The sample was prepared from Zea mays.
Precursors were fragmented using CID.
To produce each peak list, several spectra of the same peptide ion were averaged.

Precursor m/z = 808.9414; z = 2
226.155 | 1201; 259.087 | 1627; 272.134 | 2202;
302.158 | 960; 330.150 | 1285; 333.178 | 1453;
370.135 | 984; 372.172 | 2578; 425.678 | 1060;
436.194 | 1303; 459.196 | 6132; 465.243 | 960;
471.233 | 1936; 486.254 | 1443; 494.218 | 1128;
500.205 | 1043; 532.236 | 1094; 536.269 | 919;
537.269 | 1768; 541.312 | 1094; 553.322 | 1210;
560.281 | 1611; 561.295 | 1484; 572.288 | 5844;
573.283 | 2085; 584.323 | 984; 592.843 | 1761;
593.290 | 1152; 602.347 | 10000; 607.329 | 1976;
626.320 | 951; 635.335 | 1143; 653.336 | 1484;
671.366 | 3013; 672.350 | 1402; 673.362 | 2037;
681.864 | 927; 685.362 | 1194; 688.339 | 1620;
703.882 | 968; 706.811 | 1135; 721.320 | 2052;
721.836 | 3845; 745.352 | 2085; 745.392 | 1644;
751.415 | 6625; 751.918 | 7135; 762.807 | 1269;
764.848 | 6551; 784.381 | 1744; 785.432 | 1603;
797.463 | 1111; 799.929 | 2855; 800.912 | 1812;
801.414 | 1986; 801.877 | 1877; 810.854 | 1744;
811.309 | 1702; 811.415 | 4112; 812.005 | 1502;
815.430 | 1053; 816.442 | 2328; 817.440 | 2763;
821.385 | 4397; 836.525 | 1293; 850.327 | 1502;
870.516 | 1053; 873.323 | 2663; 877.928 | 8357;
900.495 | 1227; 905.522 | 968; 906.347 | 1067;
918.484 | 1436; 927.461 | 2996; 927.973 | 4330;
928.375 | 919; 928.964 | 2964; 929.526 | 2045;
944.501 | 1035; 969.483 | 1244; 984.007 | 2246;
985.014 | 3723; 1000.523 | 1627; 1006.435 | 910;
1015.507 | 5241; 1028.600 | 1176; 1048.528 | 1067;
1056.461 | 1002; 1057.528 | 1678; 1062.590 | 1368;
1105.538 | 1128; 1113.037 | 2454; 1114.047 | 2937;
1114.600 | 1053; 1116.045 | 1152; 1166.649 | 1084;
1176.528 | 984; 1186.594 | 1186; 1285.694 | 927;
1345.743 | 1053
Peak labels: 272.134 [b2]; 333.178 [y3]; 486.254 [y5-NH3]; 532.236 [b4]; 584.323 [y6-H2O]; 602.347 [y6]; 607.329 [b11++]; 673.362 [y13++]; 688.339 [b6]; 751.415 [y14++]; 751.918 [y14++ isotope]; 784.381 [b7-NH3]; 799.929 [parent-H2O++]; 801.414 [b7]; 816.442 [y8]; 900.495 [b8]; 929.526 [y9]; 1015.507 [b9]; 1028.600 [y10]; 1114.600 [b10]; 1345.743 [y13]
Match: DRYPGVLVDVVASAR
Reliability: almost certain
PTMs: none
Chemical formula: C71H117N21O22
Bonds covered: 11 of 14